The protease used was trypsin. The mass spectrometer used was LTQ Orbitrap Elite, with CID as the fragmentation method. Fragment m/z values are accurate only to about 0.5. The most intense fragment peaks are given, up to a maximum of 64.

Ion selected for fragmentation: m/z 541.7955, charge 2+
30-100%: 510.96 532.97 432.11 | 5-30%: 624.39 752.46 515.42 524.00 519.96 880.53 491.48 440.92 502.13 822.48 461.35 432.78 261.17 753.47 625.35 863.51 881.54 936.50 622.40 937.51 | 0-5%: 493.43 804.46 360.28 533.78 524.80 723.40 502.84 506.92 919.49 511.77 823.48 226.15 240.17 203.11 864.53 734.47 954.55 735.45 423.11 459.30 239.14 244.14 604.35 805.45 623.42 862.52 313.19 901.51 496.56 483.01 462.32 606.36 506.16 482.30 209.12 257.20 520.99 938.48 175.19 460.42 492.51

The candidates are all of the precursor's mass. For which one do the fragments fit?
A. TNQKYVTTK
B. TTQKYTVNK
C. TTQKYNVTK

It's B: TTQKYTVNK. b and y ions with a match: 3 for A, 14 for B and 10 for C.

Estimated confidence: secure
Peak annotations: 175.19 -> a2 | 203.11 -> b2 | 244.14 -> y2-NH3 | 261.17 -> y2 | 313.19 -> b3-H2O | 360.28 -> y3 | 432.11 -> y7-H2O^2+ | 440.92 -> y7^2+ | 459.30 -> b4 | 461.35 -> y4 | 462.32 -> y4 isotope | 491.48 -> y8^2+ | 532.97 -> prec-H2O^2+ | 604.35 -> b5-H2O | 606.36 -> y5-H2O | 622.40 -> b5 | 623.42 -> b5 isotope | 624.39 -> y5 | 625.35 -> y5 isotope | 723.40 -> b6 | 734.47 -> y6-H2O | 752.46 -> y6 | 753.47 -> y6 isotope | 804.46 -> b7-H2O | 822.48 -> b7 | 823.48 -> b7 isotope | 862.52 -> y7-H2O | 863.51 -> y7-NH3 | 864.53 -> y7-NH3 isotope | 880.53 -> y7 | 881.54 -> y7 isotope | 919.49 -> b8-NH3 | 936.50 -> b8